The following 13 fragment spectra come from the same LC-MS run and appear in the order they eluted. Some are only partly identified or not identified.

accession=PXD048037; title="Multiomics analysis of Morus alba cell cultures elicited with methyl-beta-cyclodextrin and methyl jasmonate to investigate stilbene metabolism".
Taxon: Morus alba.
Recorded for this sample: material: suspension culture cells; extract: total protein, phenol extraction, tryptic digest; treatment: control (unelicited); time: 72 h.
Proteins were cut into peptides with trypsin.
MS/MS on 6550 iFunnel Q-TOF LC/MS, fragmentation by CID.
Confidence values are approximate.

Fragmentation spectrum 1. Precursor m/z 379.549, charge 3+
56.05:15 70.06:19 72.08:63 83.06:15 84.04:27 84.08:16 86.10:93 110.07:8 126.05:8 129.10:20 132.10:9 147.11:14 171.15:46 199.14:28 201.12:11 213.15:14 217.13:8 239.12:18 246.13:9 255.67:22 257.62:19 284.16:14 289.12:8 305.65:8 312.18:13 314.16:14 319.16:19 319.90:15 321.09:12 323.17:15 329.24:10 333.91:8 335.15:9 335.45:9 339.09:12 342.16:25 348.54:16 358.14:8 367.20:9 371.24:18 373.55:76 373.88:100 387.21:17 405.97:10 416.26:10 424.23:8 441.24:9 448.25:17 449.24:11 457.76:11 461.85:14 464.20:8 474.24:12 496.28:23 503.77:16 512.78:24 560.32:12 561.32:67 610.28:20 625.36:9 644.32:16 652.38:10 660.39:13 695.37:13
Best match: QSKPADLLHK (55%)
Observed mass: 1135.625 Da
Peaks accounted for:
m/z 373.88: precursor-NH3+++
m/z 86.10: immonium L/I
m/z 373.55: precursor-H2O+++
m/z 84.04: immonium Q-NH3
m/z 496.28: y9-NH3++
m/z 255.67: y4++
m/z 610.28: b6-NH3
m/z 70.06: immonium P
m/z 84.08: immonium K-NH3
m/z 147.11: y1
m/z 314.16: b6++
m/z 625.36: y5
m/z 441.24: b4
m/z 305.65: b6-NH3++
m/z 424.23: b4-NH3
m/z 110.07: immonium H

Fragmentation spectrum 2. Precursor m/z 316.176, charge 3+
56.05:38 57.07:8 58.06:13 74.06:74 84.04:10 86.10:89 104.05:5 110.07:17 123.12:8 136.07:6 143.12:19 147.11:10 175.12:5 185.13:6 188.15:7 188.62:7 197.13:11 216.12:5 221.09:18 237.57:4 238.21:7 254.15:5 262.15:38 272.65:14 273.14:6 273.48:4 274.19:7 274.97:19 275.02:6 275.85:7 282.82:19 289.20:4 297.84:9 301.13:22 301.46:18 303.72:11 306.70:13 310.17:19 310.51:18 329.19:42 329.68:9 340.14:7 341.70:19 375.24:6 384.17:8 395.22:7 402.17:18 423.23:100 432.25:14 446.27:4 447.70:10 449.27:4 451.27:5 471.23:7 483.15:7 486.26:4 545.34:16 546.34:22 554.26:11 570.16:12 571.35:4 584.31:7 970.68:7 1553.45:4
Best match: TYHLGISR (99%)
Observed mass: 945.506 Da
Peaks accounted for:
m/z 423.23: y7++
m/z 86.10: immonium L/I
m/z 262.15: y2
m/z 341.70: y6++
m/z 310.17: precursor-H2O+++
m/z 402.17: b3
m/z 110.07: immonium H
m/z 545.34: y5
m/z 432.25: y4
m/z 554.26: b5-H2O
m/z 384.17: b3-H2O
m/z 375.24: y3
m/z 175.12: y1

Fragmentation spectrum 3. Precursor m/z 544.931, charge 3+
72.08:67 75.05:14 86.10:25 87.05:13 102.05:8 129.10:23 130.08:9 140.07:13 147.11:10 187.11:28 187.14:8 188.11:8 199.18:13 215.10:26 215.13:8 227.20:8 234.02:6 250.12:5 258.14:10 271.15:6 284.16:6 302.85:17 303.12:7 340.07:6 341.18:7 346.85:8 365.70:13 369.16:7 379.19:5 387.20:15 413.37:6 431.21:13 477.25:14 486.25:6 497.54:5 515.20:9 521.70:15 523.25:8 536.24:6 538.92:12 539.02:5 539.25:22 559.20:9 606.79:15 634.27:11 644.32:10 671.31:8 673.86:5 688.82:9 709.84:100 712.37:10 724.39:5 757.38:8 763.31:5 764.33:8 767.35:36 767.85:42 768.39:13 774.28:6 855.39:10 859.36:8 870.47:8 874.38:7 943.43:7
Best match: VDGIRDTLENDEEK (90%)
Observed mass: 1631.771 Da
Peaks accounted for:
m/z 709.84: y12++
m/z 72.08: immonium V
m/z 767.85: y13++ iso1
m/z 767.35: y13++
m/z 187.11: a2
m/z 215.10: b2
m/z 86.10: immonium L/I
m/z 129.10: y1-H2O
m/z 539.25: precursor-NH3+++
m/z 538.92: precursor-H2O+++
m/z 634.27: y5
m/z 258.14: y2-H2O
m/z 147.11: y1
m/z 130.08: y1-NH3
m/z 757.38: b7
m/z 859.36: y7-NH3
m/z 870.47: b8
m/z 763.31: y6
m/z 379.19: b7++

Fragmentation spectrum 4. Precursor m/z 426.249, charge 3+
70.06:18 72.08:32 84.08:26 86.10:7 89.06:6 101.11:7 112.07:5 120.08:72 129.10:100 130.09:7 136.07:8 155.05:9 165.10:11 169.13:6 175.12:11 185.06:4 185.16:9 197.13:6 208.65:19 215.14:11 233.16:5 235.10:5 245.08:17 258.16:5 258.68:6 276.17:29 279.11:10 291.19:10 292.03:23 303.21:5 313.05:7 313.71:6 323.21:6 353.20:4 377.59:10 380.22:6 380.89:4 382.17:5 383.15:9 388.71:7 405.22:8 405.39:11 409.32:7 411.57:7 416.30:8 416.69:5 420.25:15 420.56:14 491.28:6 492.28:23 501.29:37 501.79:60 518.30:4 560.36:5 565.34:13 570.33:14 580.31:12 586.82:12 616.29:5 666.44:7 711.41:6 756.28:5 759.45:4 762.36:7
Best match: FKEIDEVIKR (98%)
Observed mass: 1275.725 Da
Peaks accounted for:
m/z 120.08: immonium F
m/z 501.29: y8++
m/z 72.08: immonium V
m/z 276.17: b2
m/z 492.28: y8-H2O++
m/z 208.65: y3++
m/z 420.25: precursor-H2O+++
m/z 420.56: precursor-NH3+++
m/z 565.34: y9++
m/z 175.12: y1
m/z 416.30: y3
m/z 86.10: immonium L/I
m/z 101.11: immonium K
m/z 762.36: b6
m/z 380.22: y6++
m/z 313.71: y5-H2O++
m/z 303.21: y2
m/z 258.16: b2-H2O
m/z 616.29: b5-NH3
m/z 759.45: y6
m/z 518.30: b4

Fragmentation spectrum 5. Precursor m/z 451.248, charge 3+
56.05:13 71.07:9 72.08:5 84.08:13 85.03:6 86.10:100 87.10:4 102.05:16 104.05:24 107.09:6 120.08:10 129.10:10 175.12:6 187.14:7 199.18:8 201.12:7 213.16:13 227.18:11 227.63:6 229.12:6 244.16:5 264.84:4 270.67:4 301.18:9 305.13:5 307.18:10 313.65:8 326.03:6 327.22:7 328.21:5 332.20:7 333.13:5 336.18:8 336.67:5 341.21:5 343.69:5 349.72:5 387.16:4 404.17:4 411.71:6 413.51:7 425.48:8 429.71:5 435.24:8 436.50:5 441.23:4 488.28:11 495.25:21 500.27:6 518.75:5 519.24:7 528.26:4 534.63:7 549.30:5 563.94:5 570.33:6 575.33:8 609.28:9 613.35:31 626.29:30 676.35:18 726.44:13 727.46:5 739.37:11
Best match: LKEELIMNSFK (90%)
Observed mass: 1350.722 Da
Peaks accounted for:
m/z 86.10: immonium L/I
m/z 613.35: b5
m/z 626.29: y5
m/z 104.05: immonium M
m/z 495.25: y4
m/z 102.05: immonium E
m/z 726.44: b6
m/z 84.08: immonium K-NH3
m/z 739.37: y6
m/z 129.10: y1-H2O
m/z 307.18: b5++
m/z 120.08: immonium F
m/z 609.28: y5-NH3
m/z 313.65: y5++
m/z 500.27: b4
m/z 305.13: y5-NH3++

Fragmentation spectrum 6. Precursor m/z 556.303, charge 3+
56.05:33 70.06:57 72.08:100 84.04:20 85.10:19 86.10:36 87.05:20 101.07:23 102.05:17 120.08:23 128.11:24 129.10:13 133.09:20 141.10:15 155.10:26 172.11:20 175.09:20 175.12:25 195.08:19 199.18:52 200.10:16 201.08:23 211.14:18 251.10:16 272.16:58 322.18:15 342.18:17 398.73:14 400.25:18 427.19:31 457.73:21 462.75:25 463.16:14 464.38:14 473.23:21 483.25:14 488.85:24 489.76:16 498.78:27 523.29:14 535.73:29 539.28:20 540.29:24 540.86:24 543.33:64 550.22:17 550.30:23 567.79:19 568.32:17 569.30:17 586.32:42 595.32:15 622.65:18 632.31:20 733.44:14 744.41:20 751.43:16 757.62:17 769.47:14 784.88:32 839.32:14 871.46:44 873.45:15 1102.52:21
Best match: LIGSTNPLQAEPGTIR (90%)
Observed mass: 1665.887 Da
Peaks accounted for:
m/z 543.33: y5
m/z 272.16: y5++
m/z 70.06: immonium P
m/z 199.18: a2
m/z 871.46: y8
m/z 586.32: b6
m/z 86.10: immonium L/I
m/z 175.12: y1
m/z 101.07: immonium Q
m/z 550.30: precursor-H2O+++
m/z 539.28: int PLQAE
m/z 84.04: immonium E-H2O
m/z 569.30: b6-NH3
m/z 102.05: immonium E
m/z 568.32: b6-H2O

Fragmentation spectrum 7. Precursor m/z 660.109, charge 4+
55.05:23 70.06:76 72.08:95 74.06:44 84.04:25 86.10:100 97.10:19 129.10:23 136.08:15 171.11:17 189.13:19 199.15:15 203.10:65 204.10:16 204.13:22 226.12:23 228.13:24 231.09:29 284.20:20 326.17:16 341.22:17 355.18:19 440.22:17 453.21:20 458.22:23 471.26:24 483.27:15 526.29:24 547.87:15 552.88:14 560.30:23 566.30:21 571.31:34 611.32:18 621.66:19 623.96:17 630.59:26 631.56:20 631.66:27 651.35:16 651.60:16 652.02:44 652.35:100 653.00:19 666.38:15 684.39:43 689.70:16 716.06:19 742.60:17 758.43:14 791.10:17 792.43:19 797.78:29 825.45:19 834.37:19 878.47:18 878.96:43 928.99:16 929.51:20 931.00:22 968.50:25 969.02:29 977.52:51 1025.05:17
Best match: TEGGILLPTTAQTKPQGGEVVAVGEGK (90%)
Observed mass: 2636.407 Da
Peaks accounted for:
m/z 86.10: immonium L/I
m/z 652.35: y20+++ iso1
m/z 72.08: immonium V
m/z 70.06: immonium P
m/z 203.10: a2
m/z 977.52: y20++
m/z 652.02: y20+++
m/z 74.06: y1++
m/z 684.39: b7
m/z 571.31: b6
m/z 969.02: y20-NH3++
m/z 84.04: immonium E-H2O
m/z 968.50: y20-H2O++
m/z 471.26: y5-H2O
m/z 560.30: y6
m/z 129.10: y1-H2O
m/z 458.22: b5
m/z 204.13: y2
m/z 284.20: int GIL
m/z 792.43: y16++
m/z 878.47: y18++
m/z 440.22: b5-H2O
m/z 171.11: int GI
m/z 341.22: int GGIL
m/z 1025.05: y21-H2O++
m/z 928.99: y19++
m/z 689.70: y21+++
m/z 199.15: int VV
m/z 666.38: b7-H2O
m/z 758.43: y8

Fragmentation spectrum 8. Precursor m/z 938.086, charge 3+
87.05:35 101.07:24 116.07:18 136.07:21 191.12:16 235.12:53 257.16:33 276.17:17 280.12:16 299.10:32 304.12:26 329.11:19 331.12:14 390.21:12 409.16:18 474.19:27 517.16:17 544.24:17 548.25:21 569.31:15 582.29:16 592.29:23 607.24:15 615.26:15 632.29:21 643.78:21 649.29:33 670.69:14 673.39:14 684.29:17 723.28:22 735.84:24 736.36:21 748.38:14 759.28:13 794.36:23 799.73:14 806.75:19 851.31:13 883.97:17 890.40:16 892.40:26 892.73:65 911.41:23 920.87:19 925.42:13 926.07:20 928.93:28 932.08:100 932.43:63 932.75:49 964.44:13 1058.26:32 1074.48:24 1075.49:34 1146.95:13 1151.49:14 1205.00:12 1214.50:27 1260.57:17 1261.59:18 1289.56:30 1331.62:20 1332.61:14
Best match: HPENEDELAYSGPDFHDLDENLQK (60%)
Observed mass: 2811.236 Da
Peaks accounted for:
m/z 932.08: precursor-H2O+++
m/z 235.12: b2
m/z 87.05: immonium N
m/z 257.16: y2-H2O
m/z 1289.56: y22++
m/z 474.19: b8-NH3++
m/z 304.12: b5++
m/z 101.07: immonium Q
m/z 735.84: y12++
m/z 136.07: immonium Y
m/z 607.24: b5
m/z 1146.95: b20-H2O++
m/z 851.31: b7

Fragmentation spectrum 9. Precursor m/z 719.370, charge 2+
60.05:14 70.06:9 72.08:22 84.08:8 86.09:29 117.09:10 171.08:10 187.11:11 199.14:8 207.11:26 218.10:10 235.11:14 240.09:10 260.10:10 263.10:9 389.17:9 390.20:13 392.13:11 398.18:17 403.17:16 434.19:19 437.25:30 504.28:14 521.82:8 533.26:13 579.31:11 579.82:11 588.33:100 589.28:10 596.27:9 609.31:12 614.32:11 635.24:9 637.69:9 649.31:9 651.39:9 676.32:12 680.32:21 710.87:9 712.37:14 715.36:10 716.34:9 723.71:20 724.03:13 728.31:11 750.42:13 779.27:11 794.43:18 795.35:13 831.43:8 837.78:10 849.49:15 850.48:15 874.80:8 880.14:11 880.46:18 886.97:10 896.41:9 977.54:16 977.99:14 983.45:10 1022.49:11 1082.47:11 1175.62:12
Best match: FDPTQVVDVYVR (90%)
Observed mass: 1436.725 Da
Peaks accounted for:
m/z 588.33: y10++
m/z 437.25: y3
m/z 72.08: immonium V
m/z 977.54: y8
m/z 849.49: y7
m/z 235.11: a2
m/z 750.42: y6
m/z 1175.62: y10
m/z 579.82: y10-NH3++
m/z 579.31: y10-H2O++
m/z 263.10: b2
m/z 70.06: immonium P

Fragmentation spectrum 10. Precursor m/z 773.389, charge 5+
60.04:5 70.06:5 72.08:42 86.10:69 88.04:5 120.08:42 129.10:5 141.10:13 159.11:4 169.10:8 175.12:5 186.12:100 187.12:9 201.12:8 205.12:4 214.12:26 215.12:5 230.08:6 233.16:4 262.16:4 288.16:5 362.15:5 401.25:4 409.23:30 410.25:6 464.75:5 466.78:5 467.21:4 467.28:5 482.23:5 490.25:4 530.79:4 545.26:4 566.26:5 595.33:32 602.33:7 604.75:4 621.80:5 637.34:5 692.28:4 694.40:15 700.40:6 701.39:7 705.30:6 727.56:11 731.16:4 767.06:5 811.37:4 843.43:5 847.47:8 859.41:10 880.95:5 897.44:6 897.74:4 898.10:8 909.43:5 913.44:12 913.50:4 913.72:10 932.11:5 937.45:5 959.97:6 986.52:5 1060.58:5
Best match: NVPIKFDVFINDEDDALTGPDKSEFAGSFVSVPHR (90%)
Observed mass: 3861.909 Da
Peaks accounted for:
m/z 186.12: a2
m/z 86.10: immonium L/I
m/z 120.08: immonium F
m/z 72.08: immonium V
m/z 595.33: y5
m/z 409.23: y3
m/z 214.12: b2
m/z 694.40: y6
m/z 859.41: y24+++
m/z 602.33: y11++
m/z 700.40: int PIKFDV
m/z 230.08: int ND
m/z 70.06: immonium P
m/z 464.75: y8++
m/z 175.12: y1
m/z 1060.58: b9
m/z 60.04: immonium S
m/z 913.50: b8
m/z 205.12: y3++
m/z 530.79: b9++

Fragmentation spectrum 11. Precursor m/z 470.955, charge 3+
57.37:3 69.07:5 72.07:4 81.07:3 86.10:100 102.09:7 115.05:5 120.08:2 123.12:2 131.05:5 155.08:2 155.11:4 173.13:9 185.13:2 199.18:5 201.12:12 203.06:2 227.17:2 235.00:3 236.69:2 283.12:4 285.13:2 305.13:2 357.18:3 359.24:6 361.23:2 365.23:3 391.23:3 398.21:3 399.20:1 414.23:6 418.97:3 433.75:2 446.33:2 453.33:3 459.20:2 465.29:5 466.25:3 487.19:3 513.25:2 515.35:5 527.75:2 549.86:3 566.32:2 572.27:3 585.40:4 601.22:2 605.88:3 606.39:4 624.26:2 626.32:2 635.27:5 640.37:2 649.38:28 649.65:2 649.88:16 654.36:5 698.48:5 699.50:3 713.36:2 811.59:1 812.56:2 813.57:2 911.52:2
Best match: ISDFHLLLLLAR (98%)
Observed mass: 1409.843 Da
Peaks accounted for:
m/z 86.10: immonium L/I
m/z 649.38: y11++
m/z 201.12: b2
m/z 173.13: a2
m/z 359.24: y3
m/z 698.48: y6
m/z 585.40: y5
m/z 605.88: y10++
m/z 513.25: int DFHL
m/z 120.08: immonium F
m/z 640.37: y11-H2O++
m/z 227.17: int LL
m/z 713.36: b6
m/z 185.13: int LA
m/z 811.59: y7

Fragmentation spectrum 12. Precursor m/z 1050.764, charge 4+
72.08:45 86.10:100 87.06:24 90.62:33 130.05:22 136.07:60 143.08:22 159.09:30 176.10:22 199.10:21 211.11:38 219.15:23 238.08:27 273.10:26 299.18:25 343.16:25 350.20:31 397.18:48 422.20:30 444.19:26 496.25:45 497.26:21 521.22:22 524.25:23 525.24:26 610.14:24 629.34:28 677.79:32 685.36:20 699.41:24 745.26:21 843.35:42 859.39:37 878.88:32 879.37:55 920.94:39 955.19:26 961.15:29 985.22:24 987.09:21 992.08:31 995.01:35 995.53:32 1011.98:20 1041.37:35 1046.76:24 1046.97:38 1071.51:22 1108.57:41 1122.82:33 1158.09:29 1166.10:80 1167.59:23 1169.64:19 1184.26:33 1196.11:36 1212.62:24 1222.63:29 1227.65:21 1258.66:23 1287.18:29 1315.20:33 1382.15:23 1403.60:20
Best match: GYGFVQFDNQESAQNAIDNLNGMLINDKEVFVGHFLR (60%)
Observed mass: 4199.027 Da
Peaks accounted for:
m/z 86.10: immonium L/I
m/z 1166.10: y20++
m/z 136.07: immonium Y
m/z 72.08: immonium V
m/z 1108.57: y19++
m/z 995.01: y17++
m/z 1315.20: y23++
m/z 1222.63: y21++
m/z 629.34: y5
m/z 87.06: immonium N
m/z 524.25: b5

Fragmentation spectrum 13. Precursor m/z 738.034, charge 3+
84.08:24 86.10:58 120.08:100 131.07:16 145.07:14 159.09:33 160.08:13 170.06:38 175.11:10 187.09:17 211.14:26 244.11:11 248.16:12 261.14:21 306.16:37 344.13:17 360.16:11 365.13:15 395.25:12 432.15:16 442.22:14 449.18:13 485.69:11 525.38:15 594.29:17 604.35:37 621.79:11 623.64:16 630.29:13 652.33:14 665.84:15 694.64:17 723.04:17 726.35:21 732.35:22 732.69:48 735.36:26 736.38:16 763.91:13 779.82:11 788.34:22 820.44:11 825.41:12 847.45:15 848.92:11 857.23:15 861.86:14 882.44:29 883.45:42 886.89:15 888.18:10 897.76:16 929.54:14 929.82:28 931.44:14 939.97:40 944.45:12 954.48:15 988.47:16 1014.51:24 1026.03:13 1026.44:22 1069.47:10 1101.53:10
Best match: WFDPLRESLDAFMENITK (90%)
Observed mass: 2211.080 Da
Peaks accounted for:
m/z 120.08: immonium F
m/z 86.10: immonium L/I
m/z 732.69: precursor-NH3+++ iso1
m/z 939.97: y16++
m/z 306.16: a2
m/z 159.09: immonium W
m/z 882.44: y7
m/z 735.36: y6
m/z 84.08: immonium K-NH3
m/z 732.35: precursor-NH3+++
m/z 931.44: y16-NH3++
m/z 449.18: b3
m/z 248.16: y2
m/z 825.41: y14-NH3++
m/z 944.45: b7
m/z 621.79: b10-NH3++